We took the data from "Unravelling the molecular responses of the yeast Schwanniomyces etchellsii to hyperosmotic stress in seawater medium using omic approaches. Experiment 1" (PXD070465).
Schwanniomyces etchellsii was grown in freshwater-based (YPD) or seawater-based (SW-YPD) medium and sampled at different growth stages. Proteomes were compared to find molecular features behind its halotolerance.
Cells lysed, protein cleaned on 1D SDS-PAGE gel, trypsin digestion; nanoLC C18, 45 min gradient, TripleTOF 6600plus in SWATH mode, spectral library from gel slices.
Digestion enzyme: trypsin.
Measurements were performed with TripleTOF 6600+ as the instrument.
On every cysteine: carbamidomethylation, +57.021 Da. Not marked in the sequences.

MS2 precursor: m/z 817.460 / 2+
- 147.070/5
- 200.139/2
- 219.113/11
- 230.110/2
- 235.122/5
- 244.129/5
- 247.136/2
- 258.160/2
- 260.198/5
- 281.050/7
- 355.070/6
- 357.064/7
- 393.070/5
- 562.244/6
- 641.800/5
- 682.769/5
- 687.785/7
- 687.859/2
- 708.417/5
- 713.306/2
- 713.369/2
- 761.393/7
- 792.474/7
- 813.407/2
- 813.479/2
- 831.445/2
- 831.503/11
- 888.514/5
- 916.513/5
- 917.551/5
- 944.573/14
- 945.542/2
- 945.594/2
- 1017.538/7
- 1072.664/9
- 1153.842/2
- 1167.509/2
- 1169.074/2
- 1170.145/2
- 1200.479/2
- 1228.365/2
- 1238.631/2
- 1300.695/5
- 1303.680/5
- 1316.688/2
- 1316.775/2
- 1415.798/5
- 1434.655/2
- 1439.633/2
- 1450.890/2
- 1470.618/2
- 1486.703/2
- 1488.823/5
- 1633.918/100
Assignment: AFVEDKLLTTNAAIK, probability 0.99
Modified residues: none
Elemental formula: C74H124N18O23
Calculated mass: 1632.9087 Da
Explained intensity: 57%
Bond coverage: 7 of 14
Residues the ladder does not order: A1-F2, V3-D5, T9-A12, I14-K15
Identified fragments: y2 = 260.198, y8 = 831.503, y9 = 944.573, y10 = 1072.664, y13 = 1415.798, y13^2 = 708.417, b2 = 219.113, b5 = 562.244, b8 = 916.513, b12 = 1303.680, b13^2 = 687.859, y8-H2O = 813.479, a8 = 888.514, p = 1633.918